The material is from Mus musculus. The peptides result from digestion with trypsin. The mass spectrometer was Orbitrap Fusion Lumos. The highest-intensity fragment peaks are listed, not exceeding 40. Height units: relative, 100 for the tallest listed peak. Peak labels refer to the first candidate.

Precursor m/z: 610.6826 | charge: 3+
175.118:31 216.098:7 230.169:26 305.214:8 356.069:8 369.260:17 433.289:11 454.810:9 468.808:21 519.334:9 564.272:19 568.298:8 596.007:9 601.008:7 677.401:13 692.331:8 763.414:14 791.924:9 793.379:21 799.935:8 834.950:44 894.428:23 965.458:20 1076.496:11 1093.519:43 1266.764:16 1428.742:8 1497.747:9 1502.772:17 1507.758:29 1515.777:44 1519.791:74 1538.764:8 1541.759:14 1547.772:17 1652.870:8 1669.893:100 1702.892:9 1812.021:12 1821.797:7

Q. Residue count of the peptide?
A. Its length is 11 residues.

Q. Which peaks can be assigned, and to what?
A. y10 (1093.519), y1 (175.118), y8 (894.428), y7 (793.379), b3++ (468.808), y9 (965.458), y5 (564.272), b1++ (369.260), b6 (1266.764), b7++ (677.401), b2++ (433.289), y10-NH3 (1076.496), b4++ (519.334), intact tag (305.214), y6 (692.331)

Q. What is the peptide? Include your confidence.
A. (+304.21)-K(+304.21)QATTQSSSQR - confident

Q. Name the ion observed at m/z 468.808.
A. The identity of the m/z 468.808 peak is b3++: the first 3 residues (KQA), charge 2+.